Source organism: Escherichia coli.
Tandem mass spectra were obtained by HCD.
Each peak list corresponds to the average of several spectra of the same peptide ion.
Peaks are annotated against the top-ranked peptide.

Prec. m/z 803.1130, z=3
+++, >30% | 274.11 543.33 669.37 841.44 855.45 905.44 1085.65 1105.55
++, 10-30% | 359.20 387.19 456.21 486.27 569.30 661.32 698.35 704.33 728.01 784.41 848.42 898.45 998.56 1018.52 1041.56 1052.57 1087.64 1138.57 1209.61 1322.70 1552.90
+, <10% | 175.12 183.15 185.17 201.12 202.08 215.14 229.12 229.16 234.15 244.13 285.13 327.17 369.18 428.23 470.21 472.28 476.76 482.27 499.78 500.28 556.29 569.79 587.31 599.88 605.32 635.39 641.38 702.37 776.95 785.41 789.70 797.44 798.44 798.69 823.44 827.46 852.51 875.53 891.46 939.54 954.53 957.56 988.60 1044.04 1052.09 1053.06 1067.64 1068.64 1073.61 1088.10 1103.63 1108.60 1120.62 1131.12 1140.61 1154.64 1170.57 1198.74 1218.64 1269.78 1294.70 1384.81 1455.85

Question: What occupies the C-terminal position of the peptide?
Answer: The residue is lysine (K).

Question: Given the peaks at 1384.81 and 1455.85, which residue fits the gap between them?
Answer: A difference of 71.04 is observed; it matches alanine (A), residue mass 71.04.

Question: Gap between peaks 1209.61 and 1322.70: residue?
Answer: The gap amounts to 113.09; the matching residue is leucine or isoleucine (L/I) at residue mass 113.08.

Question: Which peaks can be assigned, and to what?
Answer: y_2 at 234.15, y_9 at 988.60, y_10 at 1085.65, y_10++ at 543.33, y_11 at 1198.74, y_11++ at 599.88, y_12 at 1269.78, y_12++ at 635.39, y_13 at 1384.81, y_14 at 1455.85, y_15 at 1552.90, y_15++ at 776.95, b_5 at 556.29, b_6 at 669.37, b_7 at 855.45, b_7++ at 428.23, b_8++ at 476.76, b_10 at 1138.57, b_10++ at 569.79, b_11 at 1209.61, b_11++ at 605.32, b_12 at 1322.70, b_19++ at 1052.09, b_21++ at 1131.12, y_10-H2O at 1067.64, y_10-NH3 at 1068.64, a_6 at 641.38, a_7 at 827.46, a_12 at 1294.70, p-NH3+++ at 797.44, internal WPAD at 470.21

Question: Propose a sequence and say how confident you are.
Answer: RAEQAIWPADALPGIRPLFASK, 99%